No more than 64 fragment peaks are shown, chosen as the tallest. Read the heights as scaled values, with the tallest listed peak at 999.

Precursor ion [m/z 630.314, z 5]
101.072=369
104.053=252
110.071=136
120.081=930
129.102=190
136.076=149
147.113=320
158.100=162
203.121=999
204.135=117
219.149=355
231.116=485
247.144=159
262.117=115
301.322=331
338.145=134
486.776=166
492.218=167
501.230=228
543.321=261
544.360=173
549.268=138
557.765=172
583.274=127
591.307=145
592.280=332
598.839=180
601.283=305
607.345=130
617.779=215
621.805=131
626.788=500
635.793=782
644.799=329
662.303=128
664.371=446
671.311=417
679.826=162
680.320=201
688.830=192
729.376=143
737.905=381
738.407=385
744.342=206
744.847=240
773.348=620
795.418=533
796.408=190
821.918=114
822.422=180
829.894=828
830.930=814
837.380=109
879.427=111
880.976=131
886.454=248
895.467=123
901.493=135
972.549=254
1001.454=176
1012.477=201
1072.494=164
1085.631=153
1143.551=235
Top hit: EAHDAFRSSLSSAQADFNQLAELDRQIK
How sure: 0.99
Molecular formula: C134H211N41O47
Monoisotopic mass: 3146.5381 Da
Share of listed intensity explained: 57%
Backbone bonds with an ion: 15 of 27
Protein match: Spectrin alpha chain, non-erythrocytic 1 (Sptan1, P16546)
Protein positions: 2131-2158
Organism: Mus musculus
Explained peaks:
101.072=369 [immonium Q]
104.053=252 [?]
110.071=136 [immonium H]
120.081=930 [immonium F]
129.102=190 [y1-H2O]
136.076=149 [?]
147.113=320 [y1]
158.100=162 [?]
203.121=999 [?]
204.135=117 [?]
219.149=355 [?]
231.116=485 [?]
247.144=159 [?]
262.117=115 [internal-FN]
301.322=331 [?]
338.145=134 [b3]
486.776=166 [y8^2]
492.218=167 [b9-H2O^2]
501.230=228 [b9^2]
543.321=261 [y9^2]
544.360=173 [y4]
549.268=138 [?]
557.765=172 [b10^2]
583.274=127 [?]
591.307=145 [?]
592.280=332 [b11-H2O^2]
598.839=180 [y10-NH3^2]
601.283=305 [b11^2]
607.345=130 [y10^2]
617.779=215 [?]
621.805=131 [?]
626.788=500 [?]
635.793=782 [b12-H2O^2]
644.799=329 [b12^2]
662.303=128 [?]
664.371=446 [y11^2]
671.311=417 [b13-H2O^2]
679.826=162 [?]
680.320=201 [b13^2]
688.830=192 [?]
729.376=143 [?]
737.905=381 [y12^2]
738.407=385 [y12^2 isotope]
744.342=206 [b14^2]
744.847=240 [b14^2 isotope]
773.348=620 [?]
795.418=533 [y13^2]
796.408=190 [?]
821.918=114 [y14-H2O^2]
822.422=180 [y14-NH3^2]
829.894=828 [?]
830.930=814 [y14^2]
837.380=109 [b16^2]
879.427=111 [?]
880.976=131 [?]
886.454=248 [y15-NH3^2]
895.467=123 [?]
901.493=135 [?]
972.549=254 [y8]
1001.454=176 [b9]
1012.477=201 [?]
1072.494=164 [?]
1085.631=153 [y9]
1143.551=235 [?]

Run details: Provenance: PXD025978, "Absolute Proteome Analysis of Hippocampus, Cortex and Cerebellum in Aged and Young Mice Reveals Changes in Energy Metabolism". Taxon: Mus musculus. Sample details: strain: C57BL/10J; extract: SDS lysate, MED FASP LysC and trypsin digest. Protease for the digest: trypsin. Spectra from Q Exactive HF, fragmentation method HCD.